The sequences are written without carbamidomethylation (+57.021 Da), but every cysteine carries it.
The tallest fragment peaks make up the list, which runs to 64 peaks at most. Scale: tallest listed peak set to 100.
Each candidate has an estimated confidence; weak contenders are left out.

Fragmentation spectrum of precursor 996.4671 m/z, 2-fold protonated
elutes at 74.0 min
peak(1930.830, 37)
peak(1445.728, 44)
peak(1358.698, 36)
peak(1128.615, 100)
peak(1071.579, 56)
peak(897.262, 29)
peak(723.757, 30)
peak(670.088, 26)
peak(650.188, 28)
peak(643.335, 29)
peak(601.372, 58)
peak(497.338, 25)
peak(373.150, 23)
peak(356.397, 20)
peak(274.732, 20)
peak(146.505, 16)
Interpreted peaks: 1128.615 = y11, 601.372 = y5, 1071.579 = y10, 1445.728 = y14, 1358.698 = y13
Match: EDSGSASTEGPGQSTPMLLK
Conf.: 0.90
Modified residues: none
Chemical formula: C81H134N22O34S
Theoretical neutral mass: 1990.9154 Da
Intensity explained: 51%
Bond coverage: 5 of 19
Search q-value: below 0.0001
Protein match: Chromatin assembly factor 1 subunit A (Chaf1a, Q9QWF0)
Protein positions: 824-843
Species: Mus musculus
Measured neutral mass: 1990.920 Da

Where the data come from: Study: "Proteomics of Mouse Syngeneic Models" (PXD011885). The sample under study is from Mus musculus. Sample details: strain: EMT6; tumor type: breast cancer; extract: membrane-enriched fraction. The proteins had been digested by trypsin. Measured on Q Exactive (HCD).